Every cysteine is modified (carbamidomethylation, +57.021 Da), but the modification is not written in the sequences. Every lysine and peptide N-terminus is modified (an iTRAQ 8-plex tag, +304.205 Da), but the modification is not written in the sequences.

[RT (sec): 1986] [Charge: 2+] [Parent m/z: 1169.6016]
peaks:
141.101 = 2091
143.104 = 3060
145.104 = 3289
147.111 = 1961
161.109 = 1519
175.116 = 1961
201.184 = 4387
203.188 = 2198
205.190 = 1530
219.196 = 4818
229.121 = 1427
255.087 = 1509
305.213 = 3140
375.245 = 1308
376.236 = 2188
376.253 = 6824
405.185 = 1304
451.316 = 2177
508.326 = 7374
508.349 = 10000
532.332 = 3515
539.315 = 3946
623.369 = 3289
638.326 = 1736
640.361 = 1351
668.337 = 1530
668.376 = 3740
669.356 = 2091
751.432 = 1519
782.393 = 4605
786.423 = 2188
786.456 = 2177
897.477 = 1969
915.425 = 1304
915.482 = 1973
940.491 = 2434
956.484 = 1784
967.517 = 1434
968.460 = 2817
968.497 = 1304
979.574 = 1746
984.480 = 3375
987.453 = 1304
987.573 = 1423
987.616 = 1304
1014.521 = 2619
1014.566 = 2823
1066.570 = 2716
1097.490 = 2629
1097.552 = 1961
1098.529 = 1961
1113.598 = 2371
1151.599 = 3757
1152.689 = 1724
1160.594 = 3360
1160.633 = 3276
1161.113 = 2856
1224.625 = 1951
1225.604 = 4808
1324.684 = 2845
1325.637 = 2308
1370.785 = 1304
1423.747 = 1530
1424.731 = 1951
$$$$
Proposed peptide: AYENWEQVVEYDGK [confident, 99%]
PTMs: only the fixed ones
Mass error: +6.3 ppm
Explained intensity: 32%
Cleavages seen: 11 of 13
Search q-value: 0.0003
Observed mass: 2337.189 Da
Ions assigned: y1 +K (451.316), y2 +G (508.349), y3 +D (623.369), y4 +Y (786.423), y5 +E (915.482), y6 +V (1014.521), y7 +V (1113.598), b1 +A (376.253), b2 +Y (539.315), b4 +EN (782.393), b5 +W (968.460), y5-H2O (897.477), y8-NH3 (1224.625), a3 (640.361), p-H2O++ (1160.594), intact tag (305.213)

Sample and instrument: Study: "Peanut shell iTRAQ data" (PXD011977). Organism of origin: Arachis hypogaea. Conditions of this sample: run type: fraction series; material: shell; extract: high-pH reversed-phase peptide fraction; itraq channels: mixed treatment conditions. Digestion was done with trypsin. The mass spectrometer used for acquisition was TripleTOF 5600.